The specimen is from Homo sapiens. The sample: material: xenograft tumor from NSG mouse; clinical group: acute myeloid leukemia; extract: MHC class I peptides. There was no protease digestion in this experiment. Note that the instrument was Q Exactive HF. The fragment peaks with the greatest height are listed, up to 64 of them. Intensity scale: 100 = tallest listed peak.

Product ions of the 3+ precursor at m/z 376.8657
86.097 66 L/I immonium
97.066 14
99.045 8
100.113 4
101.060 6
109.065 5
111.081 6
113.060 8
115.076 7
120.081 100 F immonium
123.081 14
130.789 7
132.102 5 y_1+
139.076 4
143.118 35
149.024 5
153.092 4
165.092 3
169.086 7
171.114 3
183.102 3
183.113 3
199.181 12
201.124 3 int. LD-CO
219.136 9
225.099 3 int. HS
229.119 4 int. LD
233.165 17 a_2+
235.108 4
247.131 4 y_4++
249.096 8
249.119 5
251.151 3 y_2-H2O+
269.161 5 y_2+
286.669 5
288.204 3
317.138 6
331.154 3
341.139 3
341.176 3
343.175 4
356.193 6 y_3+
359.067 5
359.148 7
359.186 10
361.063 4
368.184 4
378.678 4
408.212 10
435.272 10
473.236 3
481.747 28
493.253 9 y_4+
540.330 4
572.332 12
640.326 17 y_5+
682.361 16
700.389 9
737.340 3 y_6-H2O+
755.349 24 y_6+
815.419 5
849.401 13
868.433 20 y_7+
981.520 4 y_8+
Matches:
1) FLLDFHSHL (confidence 99%)
Precursor error: -1.0 ppm | Explained intensity: 45% | Bond coverage: 8 of 8 | From protein: MPN domain-containing protein (MPND, Q8N594) | Position in protein: 280-288 | Order not shown by the fragments: none